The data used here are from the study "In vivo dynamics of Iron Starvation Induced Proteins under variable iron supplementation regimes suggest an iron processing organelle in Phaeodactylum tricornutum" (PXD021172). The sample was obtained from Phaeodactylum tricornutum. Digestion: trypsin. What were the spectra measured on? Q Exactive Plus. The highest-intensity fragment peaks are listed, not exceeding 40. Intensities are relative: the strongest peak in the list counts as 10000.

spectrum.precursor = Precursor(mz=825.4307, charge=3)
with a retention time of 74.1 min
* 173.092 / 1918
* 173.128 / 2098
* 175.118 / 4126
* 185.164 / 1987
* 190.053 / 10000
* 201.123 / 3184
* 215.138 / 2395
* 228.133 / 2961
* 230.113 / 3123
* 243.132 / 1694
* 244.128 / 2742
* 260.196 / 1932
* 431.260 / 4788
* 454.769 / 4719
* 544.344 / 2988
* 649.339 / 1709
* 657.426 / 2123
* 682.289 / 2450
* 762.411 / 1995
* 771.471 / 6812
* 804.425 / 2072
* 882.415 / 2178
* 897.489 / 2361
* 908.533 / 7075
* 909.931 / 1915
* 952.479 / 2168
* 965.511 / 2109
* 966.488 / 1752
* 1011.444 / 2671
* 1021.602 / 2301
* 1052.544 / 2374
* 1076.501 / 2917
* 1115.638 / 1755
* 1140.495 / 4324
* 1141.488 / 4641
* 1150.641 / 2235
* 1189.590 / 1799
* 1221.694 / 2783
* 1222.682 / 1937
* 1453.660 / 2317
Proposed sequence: [Acetyl]-M[Oxidation]LNQHSLEEIAEIHNLLGNIK - 99%
Modifications: acetylation on the N-terminus and oxidation on M1; Elemental formula: C107H176N30O35S; Monoisotopic mass: 2473.2635 Da; Error: +2.7 ppm; Share of listed intensity explained: 68%; Bond coverage: 15 of 20; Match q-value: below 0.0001; Protein match: Large ribosomal subunit protein uL5c (rpl5, A0T0J1); Observed mass: 2473.270 Da; Residues the ladder does not order: L2-Q4, S6-L7, G18-N19, I20-K21
Peak annotations: internal-SL-CO (173.128), b1 (190.053), internal-SL (201.123), internal-LE-CO (215.138), internal-LN (228.133), internal-LE (243.132), y2 (260.196), y4 (431.260), y8 2+ (454.769), y5 (544.344), y6 (657.426), b5 (682.289), y20 3+ (762.411), y7 (771.471), b7 (882.415), y8 (908.533), y17 2+ (965.511), b8 (1011.444), y9 (1021.602), b9-CH4SO (1076.501), b9 (1140.495), y10 (1150.641), y11 (1221.694), b12 (1453.660)